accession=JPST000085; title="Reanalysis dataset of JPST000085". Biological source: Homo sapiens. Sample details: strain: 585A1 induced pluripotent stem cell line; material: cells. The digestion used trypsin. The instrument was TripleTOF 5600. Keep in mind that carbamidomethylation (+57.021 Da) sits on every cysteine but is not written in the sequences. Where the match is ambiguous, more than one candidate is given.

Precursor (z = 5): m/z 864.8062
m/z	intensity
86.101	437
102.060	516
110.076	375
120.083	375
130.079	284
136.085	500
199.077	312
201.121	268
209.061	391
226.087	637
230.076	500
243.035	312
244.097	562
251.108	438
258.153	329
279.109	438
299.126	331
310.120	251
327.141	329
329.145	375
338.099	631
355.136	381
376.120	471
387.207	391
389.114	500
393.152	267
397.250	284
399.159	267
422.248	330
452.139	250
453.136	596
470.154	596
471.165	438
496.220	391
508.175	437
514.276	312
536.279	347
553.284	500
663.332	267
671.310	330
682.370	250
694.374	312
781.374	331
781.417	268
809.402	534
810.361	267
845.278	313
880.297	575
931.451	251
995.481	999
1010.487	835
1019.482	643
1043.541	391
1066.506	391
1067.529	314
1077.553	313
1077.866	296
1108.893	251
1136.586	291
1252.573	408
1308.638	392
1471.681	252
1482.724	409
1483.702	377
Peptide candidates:
- ENEDYNDVLTVTATHGLCHLLGFTHGTEAEWQQMFQK 60%
- anything else 40%
Peaks accounted for: F immonium = 120.08 | b2 = 244.10 | int NDV = 329.15 | y3 = 422.25 | b4-H2O = 470.15 | y4 = 553.28 | y6 = 809.40 | y13²⁺ = 810.36 | b7 = 880.30 | y7 = 995.48 | y17-H2O²⁺ = 1010.49 | y17²⁺ = 1019.48